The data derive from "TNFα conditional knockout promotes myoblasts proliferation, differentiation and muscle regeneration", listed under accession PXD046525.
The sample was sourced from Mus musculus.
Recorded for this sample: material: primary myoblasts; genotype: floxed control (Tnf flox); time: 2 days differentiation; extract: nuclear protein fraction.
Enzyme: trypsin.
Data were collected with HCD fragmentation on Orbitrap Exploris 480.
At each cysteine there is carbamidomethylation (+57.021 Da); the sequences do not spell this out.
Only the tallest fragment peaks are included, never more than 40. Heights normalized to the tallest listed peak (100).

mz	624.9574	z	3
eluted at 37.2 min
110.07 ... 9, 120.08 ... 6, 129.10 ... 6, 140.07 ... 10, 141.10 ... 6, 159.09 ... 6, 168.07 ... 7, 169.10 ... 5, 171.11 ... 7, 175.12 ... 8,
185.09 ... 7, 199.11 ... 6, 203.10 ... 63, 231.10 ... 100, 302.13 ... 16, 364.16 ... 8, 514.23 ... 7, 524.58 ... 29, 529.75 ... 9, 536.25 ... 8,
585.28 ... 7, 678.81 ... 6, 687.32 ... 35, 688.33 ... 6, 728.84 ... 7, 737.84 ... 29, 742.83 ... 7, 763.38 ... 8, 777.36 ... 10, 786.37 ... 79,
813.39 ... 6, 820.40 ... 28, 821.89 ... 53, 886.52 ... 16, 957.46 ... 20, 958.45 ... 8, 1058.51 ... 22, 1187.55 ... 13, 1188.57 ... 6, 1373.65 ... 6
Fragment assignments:
175.12,y1 +R
536.25,y4 +MTE
763.38,y6 +NL
820.40,y7 +G
957.46,y8 +H
1058.51,y9 +T
529.75,y9(2+)
1187.55,y10 +E
687.32,y11(2+) +W
737.84,y12(2+) +T
786.37,y13(2+) +P
524.58,y13(3+)
821.89,y14(2+) +A
231.10,b2 +TE
302.13,b3 +A
585.28,y10-H2O(2+)
728.84,y12-H2O(2+)
777.36,y13-H2O(2+)
203.10,a2
141.10,internal-AP-CO
169.10,internal-AP
171.11,internal-PT-CO
199.11,internal-PT
514.23,internal-PTWE
110.07,immonium H
159.09,immonium W
Call: TEAPTWETHGNLMTER (prob. 0.99)
Modified residues: none
Molecular formula: C79H121N23O28S
Calculated mass: 1871.8472 Da
Error: +1.7 ppm
Backbone bonds with an ion: 11 of 15
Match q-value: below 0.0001
Protein match: Nucleoporin NUP188 (Nup188, Q6ZQH8)
Position in protein: 183-198
Observed mass: 1871.850 Da